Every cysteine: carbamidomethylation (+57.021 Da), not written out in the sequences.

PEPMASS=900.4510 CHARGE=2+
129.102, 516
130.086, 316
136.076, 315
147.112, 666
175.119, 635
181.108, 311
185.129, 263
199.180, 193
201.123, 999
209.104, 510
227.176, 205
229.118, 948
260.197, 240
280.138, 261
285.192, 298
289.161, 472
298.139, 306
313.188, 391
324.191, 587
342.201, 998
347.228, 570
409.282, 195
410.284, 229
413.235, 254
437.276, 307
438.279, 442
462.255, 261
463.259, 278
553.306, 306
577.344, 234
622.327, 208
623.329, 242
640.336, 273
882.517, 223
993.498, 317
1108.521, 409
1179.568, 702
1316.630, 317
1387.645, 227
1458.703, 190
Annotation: 175.119 (y1 +R), 289.161 (y2 +N), 993.498 (y8), 1108.521 (y9 +D), 1179.568 (y10 +A), 1316.630 (y11 +H), 1387.645 (y12 +A), 1458.703 (y13 +A), 229.118 (b2 +DI), 342.201 (b3 +L), 413.235 (b4 +A), 324.191 (b3-H2O), 201.123 (a2), 181.108 (internal AH-CO), 185.129 (internal LA), 199.180 (internal IL-CO), 209.104 (internal AH), 227.176 (internal IL), 280.138 (internal AAH)
Top candidate: DILAAHADEVFSLENR
Confidence in the match: 0.99
Monoisotopic mass: 1798.8850 Da
Mass error: +1.4 ppm
Cleavages seen: 9 of 15

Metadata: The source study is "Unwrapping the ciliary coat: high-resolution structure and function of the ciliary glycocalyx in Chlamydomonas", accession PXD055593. The sample analysed here came from Chlamydomonas reinhardtii. Experimental condition: strain: M32; genotype: wild type; material: isolated cilia. The proteins underwent trypsin digestion. Instrument: Q Exactive HF; fragmentation: HCD.